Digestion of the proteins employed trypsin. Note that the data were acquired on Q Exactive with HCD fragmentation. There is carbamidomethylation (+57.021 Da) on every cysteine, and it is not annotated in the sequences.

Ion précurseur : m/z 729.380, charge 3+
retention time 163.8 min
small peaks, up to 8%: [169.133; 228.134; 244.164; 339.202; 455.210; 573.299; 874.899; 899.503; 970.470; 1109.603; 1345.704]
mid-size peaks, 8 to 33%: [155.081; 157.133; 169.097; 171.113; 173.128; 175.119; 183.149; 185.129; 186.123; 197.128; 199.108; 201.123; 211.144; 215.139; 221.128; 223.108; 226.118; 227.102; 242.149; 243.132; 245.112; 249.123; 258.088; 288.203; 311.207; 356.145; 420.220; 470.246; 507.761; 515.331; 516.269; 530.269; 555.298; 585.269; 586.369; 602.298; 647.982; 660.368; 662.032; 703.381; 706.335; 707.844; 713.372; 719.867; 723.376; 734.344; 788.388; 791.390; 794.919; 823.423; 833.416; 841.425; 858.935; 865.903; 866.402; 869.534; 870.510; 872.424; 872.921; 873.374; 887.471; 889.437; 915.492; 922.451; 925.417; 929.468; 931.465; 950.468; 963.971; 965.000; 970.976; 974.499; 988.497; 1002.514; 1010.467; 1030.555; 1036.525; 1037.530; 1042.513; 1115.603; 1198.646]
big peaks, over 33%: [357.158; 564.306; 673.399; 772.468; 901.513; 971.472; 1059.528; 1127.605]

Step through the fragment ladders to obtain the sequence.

The precursor appears at m/z 729.380 with charge 3+; its neutral mass is 2185.118 Da.

Reading the y ions from the C-terminus, with water plus a proton (19.018) as the start:
y1 175.119: +156.101 = R
y2 288.203: +113.084 = L/I
y4 515.331: +227.128 = possibly A + R, or L/I + N, or Q + V (order not shown)
y5 586.369: +71.038 = A
y6 673.399: +87.030 = S
y7 772.468: +99.069 = V
y8 901.513: +129.045 = E
y9 1030.555: +129.042 = E
y10 1127.605: +97.050 = P
y11 1198.646: +71.041 = A
y12 1345.704: +147.058 = F
Subtracting the last y ion from MH+: 840.42 = an unresolved gap

b series | from N-terminus | start H+ (1.007):
b2 258.088: +257.081 = possibly C(+57.02) + P (order not shown)
b3 357.158: +99.070 = V
b4 470.246: +113.088 = L/I
b5 585.269: +115.023 = D
b6 713.372: +128.103 = K
b7 841.425: +128.053 = Q
b8 988.497: +147.072 = F
b9 1059.528: +71.031 = A

Reading, N- to C-terminus: {257.081}VLDKQFAPEEVSA{227.128}LR (unresolved stretches are given as masses). I and L are not distinguished.

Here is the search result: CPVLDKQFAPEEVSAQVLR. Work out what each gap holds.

C[+57.0215]P accounts for the 257.081 gap (calc. 257.083).
QV accounts for the 227.128 gap (calc. 227.127).
Calculated mass 2185.120 Da; observed 2185.118 Da.

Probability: 0.99
Peaks accounted for: 169.097 is internal AP | 169.133 is internal PV-CO | 175.119 is y_1 | 197.128 is internal PV | 199.108 is internal PE-CO | 227.102 is internal PE | 228.134 is internal QV | 258.088 is b_2 | 288.203 is y_2 | 356.145 is internal PEE | 357.158 is b_3 | 470.246 is b_4 | 515.331 is y_4 | 530.269 is b_9++ | 555.298 is y_10-H2O++ | 564.306 is y_10++ | 585.269 is b_5 | 586.369 is y_5 | 673.399 is y_6 | 707.844 is b_12++ | 713.372 is b_6 | 723.376 is precursor-H2O+++ | 772.468 is y_7 | 823.423 is b_7-H2O | 841.425 is b_7 | 901.513 is y_8 | 915.492 is y_16++ | 970.470 is b_8-H2O | 971.472 is b_8-NH3 | 988.497 is b_8 | 1030.555 is y_9 | 1042.513 is b_9-NH3 | 1059.528 is b_9 | 1109.603 is y_10-H2O | 1127.605 is y_10 | 1198.646 is y_11 | 1345.704 is y_12